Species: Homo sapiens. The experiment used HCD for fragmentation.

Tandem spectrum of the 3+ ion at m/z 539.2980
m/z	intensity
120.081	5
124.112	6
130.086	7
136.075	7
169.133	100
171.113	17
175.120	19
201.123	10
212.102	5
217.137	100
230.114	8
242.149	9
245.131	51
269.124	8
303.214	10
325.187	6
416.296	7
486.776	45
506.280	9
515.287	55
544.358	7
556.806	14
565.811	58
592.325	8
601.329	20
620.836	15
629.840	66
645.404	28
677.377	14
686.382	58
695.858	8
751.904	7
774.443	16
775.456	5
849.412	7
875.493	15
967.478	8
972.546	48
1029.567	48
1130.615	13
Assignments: 175.120 is y1 | 303.214 is y2 | 416.296 is y3 | 544.358 is y4 | 645.404 is y5 | 774.443 is y6 | 875.493 is y7 | 972.546 is y8 | 486.776 is y8^2 | 1029.567 is y9 | 515.287 is y9^2 | 1130.615 is y10 | 565.811 is y10^2 | 601.329 is y11^2 | 629.840 is y12^2 | 686.382 is y13^2 | 751.904 is y14^2 | 245.131 is b2 | 506.280 is y9-18^2 | 556.806 is y10-18^2 | 592.325 is y11-18^2 | 620.836 is y12-18^2 | 677.377 is y13-18^2 | 217.137 is a2 | 171.113 is internal LG | 212.102 is internal TQ-18 | 230.114 is internal TQ | 242.149 is internal QI
Putative IDs:
1. LMLGATGPTETQIKR, 99%
PTMs: none | Elemental formula: C69H122N20O22S | Theoretical neutral mass: 1614.8763 Da | Error: -2.6 ppm | Share of listed intensity explained: 81% | Bond coverage: 14 of 14 | From protein: Protein Z-dependent protease inhibitor (SERPINA10, Q9UK55) | Taxon: Homo sapiens | Observed mass: 1614.872 Da